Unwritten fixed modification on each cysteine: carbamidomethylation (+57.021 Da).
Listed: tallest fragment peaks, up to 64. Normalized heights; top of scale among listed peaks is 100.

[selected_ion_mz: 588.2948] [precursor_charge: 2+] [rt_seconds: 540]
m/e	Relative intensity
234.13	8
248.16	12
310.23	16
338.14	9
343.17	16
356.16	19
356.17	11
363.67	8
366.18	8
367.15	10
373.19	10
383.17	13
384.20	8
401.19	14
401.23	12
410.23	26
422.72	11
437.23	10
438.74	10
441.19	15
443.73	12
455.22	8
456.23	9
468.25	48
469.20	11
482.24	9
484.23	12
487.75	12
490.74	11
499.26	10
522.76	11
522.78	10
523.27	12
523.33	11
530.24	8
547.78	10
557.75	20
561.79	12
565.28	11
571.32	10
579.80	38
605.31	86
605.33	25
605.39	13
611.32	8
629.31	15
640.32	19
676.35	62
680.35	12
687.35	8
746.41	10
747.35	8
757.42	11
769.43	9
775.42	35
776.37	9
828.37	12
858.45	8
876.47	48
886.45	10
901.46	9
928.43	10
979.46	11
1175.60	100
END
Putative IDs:
1. GGANTVAHGYTK - firm, 99%
Modified residues: none | Elemental formula: C50H78N16O17 | Theoretical neutral mass: 1174.5731 Da | Error: +1.7 ppm | Cleavages seen: 6 of 11 | Termini: one end was not made by the enzyme
Assigned peaks: y2 248.16 | a5 373.19 | b5-H2O 383.17 | b5 401.19 | y8++ 438.74 | y4 468.25 | b6-H2O 482.24 | y10-NH3++ 522.76 | prec-NH3++ 579.80 | y5 605.31 | y6 676.35 | b9-H2O 747.35 | y7-H2O 757.42 | y7 775.42 | y8-H2O 858.45 | y8 876.47 | b10 928.43 | prec 1175.60

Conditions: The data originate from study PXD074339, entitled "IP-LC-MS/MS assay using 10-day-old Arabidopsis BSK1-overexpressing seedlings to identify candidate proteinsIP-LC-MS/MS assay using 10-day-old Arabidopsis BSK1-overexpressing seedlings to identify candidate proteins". Sample from Arabidopsis thaliana. Proteins were subjected to digestion with trypsin. Mass spectrometer timsTOF Pro, fragmentation CID.